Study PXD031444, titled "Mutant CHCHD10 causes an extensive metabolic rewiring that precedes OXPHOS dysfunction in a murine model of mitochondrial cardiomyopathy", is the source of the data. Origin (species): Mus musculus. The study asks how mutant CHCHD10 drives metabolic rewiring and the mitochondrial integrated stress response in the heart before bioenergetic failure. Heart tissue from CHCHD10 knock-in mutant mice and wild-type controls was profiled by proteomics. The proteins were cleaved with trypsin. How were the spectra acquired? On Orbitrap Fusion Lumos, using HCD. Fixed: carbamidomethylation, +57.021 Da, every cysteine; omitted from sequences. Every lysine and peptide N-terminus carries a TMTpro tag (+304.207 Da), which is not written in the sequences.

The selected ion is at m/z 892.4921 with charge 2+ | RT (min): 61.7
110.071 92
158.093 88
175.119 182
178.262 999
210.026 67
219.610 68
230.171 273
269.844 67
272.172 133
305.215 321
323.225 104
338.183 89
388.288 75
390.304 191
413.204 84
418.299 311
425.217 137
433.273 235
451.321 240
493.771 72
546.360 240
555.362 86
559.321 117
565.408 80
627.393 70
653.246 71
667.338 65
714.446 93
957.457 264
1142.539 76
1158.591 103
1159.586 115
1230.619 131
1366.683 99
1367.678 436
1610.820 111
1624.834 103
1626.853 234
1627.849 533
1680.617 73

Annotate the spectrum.
175.12: y_1 | 338.18: y_2 | 425.22: y_3 | 667.34: y_5 | 1158.59: y_9 | 1366.68: y_11 | 418.30: b_1 | 555.36: b_2 | 559.32: b_7²⁺ | 158.09: y_1-NH3 | 493.77: b_6-H2O²⁺ | 390.30: a_1 | 110.07: Imm-H | 305.22: cleaved tag | 1159.59: y_9+i

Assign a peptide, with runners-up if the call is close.
#1 IHAYSQLLESYR (prob. 0.99)

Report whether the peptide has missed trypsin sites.
The peptide contains none.

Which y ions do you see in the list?
y1, y2, y3, y5, y9 and y11.

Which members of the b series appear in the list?
b1, b2 and b7.

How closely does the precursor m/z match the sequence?
The theoretical m/z is 892.4867, which gives an error of +6.0 ppm.